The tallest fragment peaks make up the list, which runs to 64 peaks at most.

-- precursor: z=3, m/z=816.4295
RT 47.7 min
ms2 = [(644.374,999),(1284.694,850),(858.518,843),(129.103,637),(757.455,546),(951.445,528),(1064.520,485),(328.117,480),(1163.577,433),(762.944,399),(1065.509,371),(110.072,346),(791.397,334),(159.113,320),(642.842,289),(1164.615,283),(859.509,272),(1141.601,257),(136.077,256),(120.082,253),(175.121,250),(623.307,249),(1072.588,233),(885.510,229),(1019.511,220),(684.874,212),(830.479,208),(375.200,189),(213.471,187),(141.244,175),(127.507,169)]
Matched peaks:
ion	m/z
immonium Y	136.077
y1	175.121
PDD internal	328.117
y3	375.200
y12(2+)	642.842
y6	644.374
y7	757.455
y8	858.518
b10	1064.520
y10	1072.588
b11	1163.577
y12	1284.694
Candidate sequences:
1. AKEYMEAGALVPDDVTIGIVAER	high, 90%
PTMs: none; Calculated monoisotopic mass: 2446.2414 Da; Bonds covered: 8 of 22; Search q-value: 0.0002; From protein: Adenylate kinase (adk, A0A8S0WEI5)

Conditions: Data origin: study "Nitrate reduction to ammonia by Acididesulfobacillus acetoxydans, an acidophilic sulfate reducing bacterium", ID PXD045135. The origin of the sample is Acididesulfobacillus acetoxydans. Conditions of this sample: strain: DSM 29876; material: cells; medium: anoxic basal medium with glycerol and yeast extract; time: mid-exponential phase; treatment: nitrate as electron acceptor (20 mM nitrate). The peptides result from digestion with trypsin. Mass spectrometer: Orbitrap Exploris 480. Fragmentation method: HCD.